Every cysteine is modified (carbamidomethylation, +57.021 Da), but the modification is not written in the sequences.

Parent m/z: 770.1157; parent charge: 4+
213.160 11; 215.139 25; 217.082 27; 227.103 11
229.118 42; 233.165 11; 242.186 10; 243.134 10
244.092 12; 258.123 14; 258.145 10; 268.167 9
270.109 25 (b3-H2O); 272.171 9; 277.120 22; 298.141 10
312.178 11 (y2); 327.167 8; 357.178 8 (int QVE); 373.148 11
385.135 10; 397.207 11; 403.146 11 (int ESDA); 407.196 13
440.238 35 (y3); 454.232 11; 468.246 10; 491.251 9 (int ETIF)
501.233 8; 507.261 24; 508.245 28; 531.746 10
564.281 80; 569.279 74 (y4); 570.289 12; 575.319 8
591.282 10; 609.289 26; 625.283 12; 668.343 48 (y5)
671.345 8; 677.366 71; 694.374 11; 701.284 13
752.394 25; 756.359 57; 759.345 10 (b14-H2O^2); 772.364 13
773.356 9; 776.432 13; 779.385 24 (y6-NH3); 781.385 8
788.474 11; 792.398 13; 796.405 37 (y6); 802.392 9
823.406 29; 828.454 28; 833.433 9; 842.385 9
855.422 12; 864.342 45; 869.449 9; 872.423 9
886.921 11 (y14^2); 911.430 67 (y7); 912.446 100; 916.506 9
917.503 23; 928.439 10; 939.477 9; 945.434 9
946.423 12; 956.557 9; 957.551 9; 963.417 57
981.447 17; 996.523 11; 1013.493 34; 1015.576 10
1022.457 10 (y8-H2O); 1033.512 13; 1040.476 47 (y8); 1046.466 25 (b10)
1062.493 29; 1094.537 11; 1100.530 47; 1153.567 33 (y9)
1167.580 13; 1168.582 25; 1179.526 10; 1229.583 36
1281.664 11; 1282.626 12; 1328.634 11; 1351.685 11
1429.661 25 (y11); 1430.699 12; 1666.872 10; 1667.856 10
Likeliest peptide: ASESDAEIKDMKETIFELEDQVEQHR (fairly high)
Modified residues: none | Chemical formula: C129H205N35O50S | Explained intensity: 25% | Bond coverage: 11 of 25 | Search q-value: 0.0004 | Protein's organism: Mus musculus | Neutral mass: 3076.434 Da | Stretches of unproven order: A1-D10, M11-K12, E13-I15, F16-E17, H25-R26

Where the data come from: Organism: Mus musculus. Conditions of this sample: material: whole brain lysate immunoprecipitate; treatment: anti-Gαo IP, GDP; dose: 100 µM nucleotide; extract: gel plug in-gel tryptic digest. Digestion enzyme: trypsin. Mass spectrometer: Q Exactive Plus.